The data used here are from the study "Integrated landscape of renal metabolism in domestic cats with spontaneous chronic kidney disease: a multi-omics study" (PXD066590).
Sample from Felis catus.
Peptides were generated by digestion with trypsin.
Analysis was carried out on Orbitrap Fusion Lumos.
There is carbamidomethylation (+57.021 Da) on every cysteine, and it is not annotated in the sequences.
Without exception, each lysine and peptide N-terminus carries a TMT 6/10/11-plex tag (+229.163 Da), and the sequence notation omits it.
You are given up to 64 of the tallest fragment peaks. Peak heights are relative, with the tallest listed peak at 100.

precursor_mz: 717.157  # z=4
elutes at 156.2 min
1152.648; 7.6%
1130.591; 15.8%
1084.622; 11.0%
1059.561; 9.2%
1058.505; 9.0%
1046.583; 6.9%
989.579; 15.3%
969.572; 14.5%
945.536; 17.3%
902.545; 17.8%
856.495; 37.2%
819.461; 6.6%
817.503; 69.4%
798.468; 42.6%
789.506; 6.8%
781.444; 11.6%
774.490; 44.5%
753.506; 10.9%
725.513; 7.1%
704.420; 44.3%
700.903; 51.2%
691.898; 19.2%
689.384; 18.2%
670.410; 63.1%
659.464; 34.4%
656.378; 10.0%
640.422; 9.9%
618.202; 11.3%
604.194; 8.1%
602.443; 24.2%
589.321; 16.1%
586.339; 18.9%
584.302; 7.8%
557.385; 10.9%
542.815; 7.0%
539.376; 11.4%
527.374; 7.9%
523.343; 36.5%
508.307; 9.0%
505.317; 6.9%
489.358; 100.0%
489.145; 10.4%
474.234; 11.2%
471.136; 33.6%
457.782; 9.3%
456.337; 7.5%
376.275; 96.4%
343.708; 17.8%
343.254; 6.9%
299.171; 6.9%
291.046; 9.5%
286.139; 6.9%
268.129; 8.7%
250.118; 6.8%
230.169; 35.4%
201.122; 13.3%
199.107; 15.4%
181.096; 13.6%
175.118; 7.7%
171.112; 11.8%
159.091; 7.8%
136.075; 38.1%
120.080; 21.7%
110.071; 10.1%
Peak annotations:
- 136.075: imm. Y
- 171.112: internal GI
- 181.096: internal PT-H2O
- 199.107: internal PT
- 201.122: internal SI
- 230.169: tag ion
- 268.129: internal PTS-H2O
- 286.139: internal PTS
- 299.171: internal INA
- 343.254: b1
- 376.275: y1
- 456.337: b2
- 489.358: y2
- 539.376: b3-H2O
- 557.385: b3
- 584.302: internal PTSINA
- 602.443: y3
- 640.422: b4-CH4SO
- 659.464: y4
- 704.420: b4
- 753.506: b5-CH4SO
- 774.490: y5
- 789.506: a5
- 817.503: b5
- 902.545: y7
- 989.579: y8
- 1084.622: b8-H2O
- 1152.648: y9
Likeliest peptide: IITM[Oxidation]LPTSINAIEAYSGAN[Deamidated]GILK, probability 0.99
Chemical formula: C123[13C]8H219N27[15N]2O39S
Bond coverage: 13 of 22
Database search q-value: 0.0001
Source protein: 3-hydroxyisobutyrate dehydrogenase (HIBADH, A0ABI7XB76)
Location: 99-121
Observed mass: 2864.599 Da